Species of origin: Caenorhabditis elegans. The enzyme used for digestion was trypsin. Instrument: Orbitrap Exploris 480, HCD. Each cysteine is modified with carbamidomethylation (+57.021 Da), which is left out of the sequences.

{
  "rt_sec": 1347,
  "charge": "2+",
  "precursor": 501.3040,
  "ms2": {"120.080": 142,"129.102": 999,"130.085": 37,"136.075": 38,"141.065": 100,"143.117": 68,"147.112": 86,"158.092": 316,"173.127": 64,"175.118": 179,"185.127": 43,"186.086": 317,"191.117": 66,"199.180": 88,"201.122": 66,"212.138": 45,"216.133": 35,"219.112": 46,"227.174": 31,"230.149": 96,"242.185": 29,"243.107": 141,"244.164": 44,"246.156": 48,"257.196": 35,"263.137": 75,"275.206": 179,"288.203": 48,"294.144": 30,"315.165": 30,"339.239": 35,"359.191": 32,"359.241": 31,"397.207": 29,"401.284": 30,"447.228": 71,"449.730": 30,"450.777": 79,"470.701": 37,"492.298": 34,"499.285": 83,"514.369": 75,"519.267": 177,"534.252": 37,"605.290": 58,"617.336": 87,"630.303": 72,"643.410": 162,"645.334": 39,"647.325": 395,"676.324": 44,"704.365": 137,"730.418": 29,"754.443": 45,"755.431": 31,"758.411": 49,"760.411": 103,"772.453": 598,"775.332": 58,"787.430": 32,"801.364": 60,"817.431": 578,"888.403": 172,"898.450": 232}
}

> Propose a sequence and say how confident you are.
  TKEELILR	firm, 99%

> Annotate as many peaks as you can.
772.453 y6, 158.092 y1-NH3, 175.118 y1, 643.410 y5, 230.149 b2, 450.777 y7(2+), 514.369 y4, 288.203 y2, 212.138 b2-H2O, 754.443 y6-H2O, 492.298 precursor-H2O(2+), 359.191 b3, 755.431 y6-NH3, 401.284 y3

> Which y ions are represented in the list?
y1, y2, y3, y4, y5, y6 and y7.

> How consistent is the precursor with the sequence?
Expected m/z 501.3031; deviation +1.7 ppm.

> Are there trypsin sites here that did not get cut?
The enzyme failed to cut after K2, giving a count of 1.